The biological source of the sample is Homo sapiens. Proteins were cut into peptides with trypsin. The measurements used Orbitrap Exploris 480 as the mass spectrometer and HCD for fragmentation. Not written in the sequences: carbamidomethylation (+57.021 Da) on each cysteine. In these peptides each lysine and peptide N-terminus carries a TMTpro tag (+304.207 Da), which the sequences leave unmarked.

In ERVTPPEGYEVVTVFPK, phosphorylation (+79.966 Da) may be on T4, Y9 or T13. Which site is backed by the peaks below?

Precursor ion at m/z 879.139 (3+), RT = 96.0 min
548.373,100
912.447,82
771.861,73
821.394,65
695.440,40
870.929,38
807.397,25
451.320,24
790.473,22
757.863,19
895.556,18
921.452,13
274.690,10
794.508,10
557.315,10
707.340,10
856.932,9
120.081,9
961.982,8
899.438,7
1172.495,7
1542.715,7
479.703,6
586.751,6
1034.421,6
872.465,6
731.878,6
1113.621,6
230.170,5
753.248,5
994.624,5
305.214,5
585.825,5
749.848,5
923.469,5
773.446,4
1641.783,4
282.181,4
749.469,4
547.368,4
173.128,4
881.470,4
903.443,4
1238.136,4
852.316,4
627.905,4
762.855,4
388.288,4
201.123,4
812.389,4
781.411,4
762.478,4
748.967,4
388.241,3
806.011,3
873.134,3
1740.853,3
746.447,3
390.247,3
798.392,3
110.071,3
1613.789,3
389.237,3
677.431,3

Y9, not T13, is consistent with b(10)++ at 771.861, b(11)++ at 821.394 and b(12)++ at 870.929. Looking at b(7)++ at 557.315, b(4)+ at 790.473 and b(7)+ at 1113.621, the match is with Y9, not with T4. So it is Y9: ERVTPPEGY(ph)EVVTVFPK.

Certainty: 99%
Fragment annotation: 120.081 is Imm-F; 173.128 is internal VT-CO; 201.123 is internal VT; 274.690 is y(2)++; 305.214 is whole tag; 451.320 is y(1)+; 548.373 is y(2)+; 557.315 is b(7)++; 585.825 is b(8)++; 677.431 is y(3)-H2O+; 695.440 is y(3)+; 707.340 is b(9)++; 753.248 is internal PPEGY(ph)E; 762.478 is a(4)+; 762.855 is b(10)-H2O++; 771.861 is b(10)++; 773.446 is b(4)-NH3+; 790.473 is b(4)+; 794.508 is y(4)+; 812.389 is b(11)-H2O++; 821.394 is b(11)++; 870.929 is b(12)++; 873.134 is p-H2O+++; 895.556 is y(5)+; 912.447 is b(13)-H2O++; 921.452 is b(13)++; 923.469 is y(13)++; 961.982 is b(14)-H2O++; 994.624 is y(6)+; 1113.621 is b(7)+; 1542.715 is b(10)+; 1613.789 is a(11)+; 1641.783 is b(11)+; 1740.853 is b(12)+